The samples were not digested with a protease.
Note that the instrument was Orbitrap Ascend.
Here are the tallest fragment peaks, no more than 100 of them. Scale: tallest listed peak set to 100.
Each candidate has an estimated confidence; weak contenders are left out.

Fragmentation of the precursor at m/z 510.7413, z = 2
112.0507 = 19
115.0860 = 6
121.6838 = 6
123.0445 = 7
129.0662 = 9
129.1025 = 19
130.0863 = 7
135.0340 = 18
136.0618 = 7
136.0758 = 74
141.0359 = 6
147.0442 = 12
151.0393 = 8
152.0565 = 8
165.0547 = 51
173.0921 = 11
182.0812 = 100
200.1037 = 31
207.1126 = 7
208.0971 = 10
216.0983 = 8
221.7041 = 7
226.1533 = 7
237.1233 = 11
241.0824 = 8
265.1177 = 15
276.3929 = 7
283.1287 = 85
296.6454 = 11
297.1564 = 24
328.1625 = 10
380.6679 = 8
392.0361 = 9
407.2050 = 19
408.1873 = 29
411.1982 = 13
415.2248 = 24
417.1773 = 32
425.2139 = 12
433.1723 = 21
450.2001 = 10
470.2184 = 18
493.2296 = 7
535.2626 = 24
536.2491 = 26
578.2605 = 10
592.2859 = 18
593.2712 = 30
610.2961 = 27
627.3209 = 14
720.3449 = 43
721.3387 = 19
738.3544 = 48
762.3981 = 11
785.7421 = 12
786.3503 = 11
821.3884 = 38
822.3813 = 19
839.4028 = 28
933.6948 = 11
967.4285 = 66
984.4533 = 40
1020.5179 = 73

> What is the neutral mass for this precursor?
1019.468 Da, the result of (m/z minus 1.00728) times 2.

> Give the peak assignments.
182.0812 y1+
283.1287 y2+
297.1564 b3+
425.2139 b4+
610.2961 b6+
738.3544 b7+
839.4028 b8+
265.1177 y2-H2O+
450.2001 y4-H2O+
578.2605 y5-H2O+
407.2050 b4-H2O+
408.1873 b4-NH3+
535.2626 b5-H2O+
536.2491 b5-NH3+
592.2859 b6-H2O+
593.2712 b6-NH3+
720.3449 b7-H2O+
821.3884 b8-H2O+
822.3813 b8-NH3+
200.1037 int(AQ)
328.1625 int(AQQ)
136.0758 imm. Y

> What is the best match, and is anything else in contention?
QPAQQGQTY
ID confidence: near certain, 99%

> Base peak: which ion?
The signal at m/z 182.0812 is annotated y1+: the last residue (Y), charge 1+.

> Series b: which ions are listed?
b3, b4, b6, b7 and b8.

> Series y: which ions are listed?
y1 and y2.